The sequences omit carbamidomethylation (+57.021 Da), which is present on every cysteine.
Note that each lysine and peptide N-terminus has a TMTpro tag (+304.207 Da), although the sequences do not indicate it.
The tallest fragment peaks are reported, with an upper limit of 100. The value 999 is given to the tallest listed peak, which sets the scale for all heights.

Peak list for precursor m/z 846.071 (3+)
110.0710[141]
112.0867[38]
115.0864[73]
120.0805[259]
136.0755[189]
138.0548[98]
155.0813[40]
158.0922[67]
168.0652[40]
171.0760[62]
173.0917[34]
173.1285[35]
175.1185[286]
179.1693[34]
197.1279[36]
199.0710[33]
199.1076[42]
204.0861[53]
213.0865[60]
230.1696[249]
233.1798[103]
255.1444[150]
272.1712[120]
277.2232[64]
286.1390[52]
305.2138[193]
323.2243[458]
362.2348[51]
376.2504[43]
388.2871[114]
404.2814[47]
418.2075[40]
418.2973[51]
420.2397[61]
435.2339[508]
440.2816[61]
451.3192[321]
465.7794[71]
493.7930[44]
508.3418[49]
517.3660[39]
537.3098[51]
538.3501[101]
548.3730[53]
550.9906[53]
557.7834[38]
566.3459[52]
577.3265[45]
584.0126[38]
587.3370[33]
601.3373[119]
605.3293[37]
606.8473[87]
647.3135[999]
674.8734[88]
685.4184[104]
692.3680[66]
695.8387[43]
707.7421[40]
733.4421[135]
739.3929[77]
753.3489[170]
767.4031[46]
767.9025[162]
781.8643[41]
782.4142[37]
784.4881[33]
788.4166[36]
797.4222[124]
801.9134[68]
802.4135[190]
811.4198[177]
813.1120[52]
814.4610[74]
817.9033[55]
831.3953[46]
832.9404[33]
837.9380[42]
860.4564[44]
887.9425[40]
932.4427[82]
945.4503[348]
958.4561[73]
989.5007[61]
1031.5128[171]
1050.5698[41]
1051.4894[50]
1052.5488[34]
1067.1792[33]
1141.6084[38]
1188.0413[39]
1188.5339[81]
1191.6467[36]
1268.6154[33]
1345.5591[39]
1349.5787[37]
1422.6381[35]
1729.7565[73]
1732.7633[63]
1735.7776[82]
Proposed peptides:
1. GSQYW(+31.99)RFEDGVLDPDYPR: probable
Mods: dioxidation on W5
Molecular formula: C108[13C]7H163N27[15N]2O36
Explained intensity: 41%
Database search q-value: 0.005
Observed mass: 2535.191 Da
Order not fixed by the main ion series: S2-Q3, Y4-W5, F7-E8, P14-D15
Annotated peaks:
175.1185: y1+
272.1712: y2+
435.2339: y3+
647.3135: y5+
1031.5128: y9+
1422.6381: y12+
362.2348: b1+
577.3265: b3+
958.4561: b5+
557.7834: b6++
695.8387: b8++
753.3489: b9++
781.8643: b10++
831.3953: b11++
887.9425: b12++
945.4503: b13++
1051.4894: b15++
158.0922: y1-NH3+
255.1444: y2-NH3+
418.2075: y3-NH3+
112.0867: Imm-R-NH3
120.0805: Imm-F
136.0755: Imm-Y
305.2138: cleaved tag

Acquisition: In terms of species, the sample is from Homo sapiens. Protease: trypsin. Spectra were recorded on Orbitrap Exploris 480 using HCD fragmentation.